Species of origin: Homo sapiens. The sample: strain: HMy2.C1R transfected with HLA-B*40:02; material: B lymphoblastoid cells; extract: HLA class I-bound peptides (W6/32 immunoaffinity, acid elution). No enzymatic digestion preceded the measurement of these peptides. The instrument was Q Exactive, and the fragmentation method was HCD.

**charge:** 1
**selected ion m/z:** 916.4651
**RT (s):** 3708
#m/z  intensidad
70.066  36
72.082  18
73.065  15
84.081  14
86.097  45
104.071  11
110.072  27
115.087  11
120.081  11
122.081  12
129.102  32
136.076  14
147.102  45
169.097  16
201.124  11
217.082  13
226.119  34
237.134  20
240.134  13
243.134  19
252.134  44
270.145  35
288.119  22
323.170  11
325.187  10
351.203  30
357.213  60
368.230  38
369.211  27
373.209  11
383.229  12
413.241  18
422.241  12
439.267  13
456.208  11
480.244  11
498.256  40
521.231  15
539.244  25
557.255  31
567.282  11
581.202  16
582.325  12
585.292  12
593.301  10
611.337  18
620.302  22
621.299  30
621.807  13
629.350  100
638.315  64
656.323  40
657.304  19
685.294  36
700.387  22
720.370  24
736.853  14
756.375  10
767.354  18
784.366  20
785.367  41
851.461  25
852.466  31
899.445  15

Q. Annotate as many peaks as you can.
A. y6 = 629.350 | y7 +A = 700.387 | b2 +SE = 217.082 | b3 +A = 288.119 | b5 +PA = 456.208 | b6 +T = 557.255 | b7 +V = 656.323 | b8 +E = 785.367 | y2-H2O = 243.134 | y6-H2O = 611.337 | b6-H2O = 539.244 | b7-H2O = 638.315 | b8-H2O = 767.354 | int APA = 240.134 | int PAT-H2O = 252.134 | int PAT = 270.145 | int PATV = 369.211 | int PATVE = 498.256 | immonium P = 70.066 | immonium V = 72.082 | immonium L/I = 86.097

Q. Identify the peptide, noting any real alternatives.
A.
- SEAPATVEL, probability 0.99